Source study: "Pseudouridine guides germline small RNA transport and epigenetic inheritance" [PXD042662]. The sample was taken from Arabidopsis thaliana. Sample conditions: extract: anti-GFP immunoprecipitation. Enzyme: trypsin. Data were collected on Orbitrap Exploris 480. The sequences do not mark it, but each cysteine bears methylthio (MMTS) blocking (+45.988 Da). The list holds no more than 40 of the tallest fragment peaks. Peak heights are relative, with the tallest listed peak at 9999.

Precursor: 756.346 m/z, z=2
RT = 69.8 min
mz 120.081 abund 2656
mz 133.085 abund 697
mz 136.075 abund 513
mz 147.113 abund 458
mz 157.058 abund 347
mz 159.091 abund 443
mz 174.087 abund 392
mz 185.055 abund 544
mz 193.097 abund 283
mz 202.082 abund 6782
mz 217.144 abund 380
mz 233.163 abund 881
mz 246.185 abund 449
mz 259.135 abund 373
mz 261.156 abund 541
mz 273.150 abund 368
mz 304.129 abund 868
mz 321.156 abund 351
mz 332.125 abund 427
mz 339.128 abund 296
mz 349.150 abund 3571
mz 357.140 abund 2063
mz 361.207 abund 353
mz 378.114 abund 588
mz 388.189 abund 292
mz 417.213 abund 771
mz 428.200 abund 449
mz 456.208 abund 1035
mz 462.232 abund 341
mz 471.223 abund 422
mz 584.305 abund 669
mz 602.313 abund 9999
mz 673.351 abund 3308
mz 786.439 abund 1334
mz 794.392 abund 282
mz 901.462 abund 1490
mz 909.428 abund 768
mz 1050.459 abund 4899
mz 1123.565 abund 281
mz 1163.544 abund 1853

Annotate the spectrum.
- y1, 147.113
- y3, 361.207
- y6, 602.313
- y7, 673.351
- y8, 786.439
- y9, 901.462
- y10, 1050.459
- y11, 1163.544
- b2, 202.082
- b3, 349.150
- b4, 462.232
- y6-H2O, 584.305
- b2-NH3, 185.055
- b3-NH3, 332.125
- a2, 174.087
- a3, 321.156
- internal PGSD, 357.140
- internal LCD, 378.114
- internal PGSDV, 456.208
- imm(F), 120.081

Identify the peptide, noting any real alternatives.
SNFLCDLAPGSDVK (confident)

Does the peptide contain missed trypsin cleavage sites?
Zero missed sites.

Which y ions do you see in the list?
y1, y3, y6, y7, y8, y9, y10 and y11.